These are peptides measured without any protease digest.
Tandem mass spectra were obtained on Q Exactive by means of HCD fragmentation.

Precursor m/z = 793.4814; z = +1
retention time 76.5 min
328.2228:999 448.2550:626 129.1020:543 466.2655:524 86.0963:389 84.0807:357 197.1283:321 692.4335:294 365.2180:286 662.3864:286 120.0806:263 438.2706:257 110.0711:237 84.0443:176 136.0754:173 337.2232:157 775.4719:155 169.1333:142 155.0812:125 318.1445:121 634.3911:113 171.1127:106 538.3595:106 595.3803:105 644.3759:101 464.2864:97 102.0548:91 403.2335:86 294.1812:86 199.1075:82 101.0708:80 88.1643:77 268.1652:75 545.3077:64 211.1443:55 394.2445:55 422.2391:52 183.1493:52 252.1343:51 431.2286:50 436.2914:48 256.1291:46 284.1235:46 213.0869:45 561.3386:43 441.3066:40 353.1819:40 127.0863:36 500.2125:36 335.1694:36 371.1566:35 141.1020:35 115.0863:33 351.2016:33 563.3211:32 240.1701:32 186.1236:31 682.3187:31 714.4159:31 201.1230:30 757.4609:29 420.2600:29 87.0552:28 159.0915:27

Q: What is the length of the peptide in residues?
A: The peptide is 8 residues long.

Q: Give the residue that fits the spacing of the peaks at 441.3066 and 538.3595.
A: The peaks are 97.0529 apart, matching proline (P) with residue mass 97.0528.

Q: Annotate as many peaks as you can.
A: y3 = 328.2228 | y4 = 441.3066 | y5 = 538.3595 | y6 = 595.3803 | y7 = 692.4335 | b2 = 199.1075 | b3 = 256.1291 | b4 = 353.1819 | b5 = 466.2655 | b6 = 563.3211 | b7 = 662.3864 | b4-H2O = 335.1694 | b5-H2O = 448.2550 | b6-H2O = 545.3077 | b7-H2O = 644.3759 | a2 = 171.1127 | a5 = 438.2706 | a7 = 634.3911 | precursor-H2O = 775.4719 | int PG-CO = 127.0863 | int PG = 155.0812 | int PV-CO = 169.1333 | int PL-CO = 183.1493 | int PV = 197.1283 | int PL = 211.1443 | int PGP = 252.1343 | int GPL = 268.1652 | int PGPL = 365.2180 | int PGPLPV = 561.3386 | imm(L/I) = 86.0963

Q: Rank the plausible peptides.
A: TPGPLPVL
Reliability: firm

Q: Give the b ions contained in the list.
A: b2, b3, b4, b5, b6 and b7.

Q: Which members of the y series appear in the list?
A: y3, y4, y5, y6 and y7.